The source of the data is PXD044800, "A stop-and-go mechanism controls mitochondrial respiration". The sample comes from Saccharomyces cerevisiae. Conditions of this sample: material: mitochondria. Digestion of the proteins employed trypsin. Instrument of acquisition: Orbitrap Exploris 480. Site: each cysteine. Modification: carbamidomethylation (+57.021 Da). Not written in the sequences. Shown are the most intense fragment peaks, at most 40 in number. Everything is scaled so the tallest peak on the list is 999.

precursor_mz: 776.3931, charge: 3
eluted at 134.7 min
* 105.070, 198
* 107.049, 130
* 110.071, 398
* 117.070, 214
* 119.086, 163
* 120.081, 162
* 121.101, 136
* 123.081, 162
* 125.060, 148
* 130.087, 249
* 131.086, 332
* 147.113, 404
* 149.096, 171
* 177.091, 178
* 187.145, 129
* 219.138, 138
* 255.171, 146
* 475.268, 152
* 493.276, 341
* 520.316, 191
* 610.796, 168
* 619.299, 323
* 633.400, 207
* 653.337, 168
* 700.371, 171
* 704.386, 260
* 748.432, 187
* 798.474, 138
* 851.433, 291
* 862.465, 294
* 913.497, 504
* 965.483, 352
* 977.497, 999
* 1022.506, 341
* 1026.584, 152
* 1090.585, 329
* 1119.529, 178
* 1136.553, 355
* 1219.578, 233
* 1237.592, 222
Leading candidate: [+27.9949]-IITHPNFNGNTLDNDIM[+15.9949]LIK (0.85)
Chemical formula: C102H163N27O33S; Cleavages seen: 15 of 19; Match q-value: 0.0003; Protein's organism: Sus scrofa; Observed mass: 2326.157 Da; Order not fixed by the main ion series: I1-I2, T3-H4, P5-N6
Fragment annotation:
147.113	y1+
187.145	y3++
520.316	y4+
633.400	y5+
748.432	y6+
862.465	y7+
977.497	y8+
1090.585	y9+
653.337	y11++
255.171	b2+
493.276	b4+
704.386	b6+
851.433	b7+
965.483	b8+
1022.506	b9+
1136.553	b10+
1237.592	b11+
619.299	b11++
130.087	y1-NH3+
798.474	y7-CH4SO+
913.497	y8-CH4SO+
1026.584	y9-CH4SO+
475.268	b4-H2O+
1119.529	b10-NH3+
1219.578	b11-H2O+
610.796	b11-NH3++
110.071	imm H
120.081	imm F